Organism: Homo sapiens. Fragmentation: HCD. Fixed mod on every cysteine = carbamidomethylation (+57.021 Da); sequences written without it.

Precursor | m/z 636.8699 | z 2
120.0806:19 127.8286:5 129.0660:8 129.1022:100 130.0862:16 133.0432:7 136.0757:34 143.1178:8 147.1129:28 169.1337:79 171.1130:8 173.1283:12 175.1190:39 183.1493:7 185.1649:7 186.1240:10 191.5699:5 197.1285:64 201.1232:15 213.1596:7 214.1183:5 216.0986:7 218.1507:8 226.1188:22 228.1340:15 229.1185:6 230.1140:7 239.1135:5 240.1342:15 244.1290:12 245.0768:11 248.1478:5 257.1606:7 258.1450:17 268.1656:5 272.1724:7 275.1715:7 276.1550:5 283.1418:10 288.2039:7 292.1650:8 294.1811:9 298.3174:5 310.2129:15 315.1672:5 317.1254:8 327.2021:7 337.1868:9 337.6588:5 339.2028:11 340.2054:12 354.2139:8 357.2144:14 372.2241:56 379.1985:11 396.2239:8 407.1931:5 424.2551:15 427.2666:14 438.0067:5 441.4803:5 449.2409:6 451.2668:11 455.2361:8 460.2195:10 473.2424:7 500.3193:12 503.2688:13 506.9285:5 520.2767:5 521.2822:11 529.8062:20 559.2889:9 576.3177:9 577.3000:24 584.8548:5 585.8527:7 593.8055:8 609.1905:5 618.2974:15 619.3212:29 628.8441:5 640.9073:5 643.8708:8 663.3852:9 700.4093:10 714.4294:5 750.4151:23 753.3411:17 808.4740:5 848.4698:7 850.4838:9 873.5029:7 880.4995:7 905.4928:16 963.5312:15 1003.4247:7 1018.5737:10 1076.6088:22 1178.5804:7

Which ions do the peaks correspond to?
y(1)-H2O (129.1022); a(2) (169.1337); b(2) (197.1285); y(3) (372.2241); immonium Y (136.0757); y(1) (147.1129); y(6) (750.4151); y(9) (1076.6088); y(9)-H2O++ (529.8062); y(2)-NH3 (258.1450); y(1)-NH3 (130.0862); b(3) (310.2129); y(8) (963.5312); b(4) (424.2551); y(4) (500.3193); internal SYK (379.1985); y(5) (663.3852); y(3)-H2O (354.2139); internal VLN (327.2021); y(2) (275.1715); y(2)-H2O (257.1606)

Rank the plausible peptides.
PVLNVSYKPQK
Estimated probability: 99%

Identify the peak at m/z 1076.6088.
The peak at m/z 1076.6088 is the ion y(9), which here means the last 9 residues (LNVSYKPQK), charge 1+.

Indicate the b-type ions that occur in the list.
b2, b3 and b4.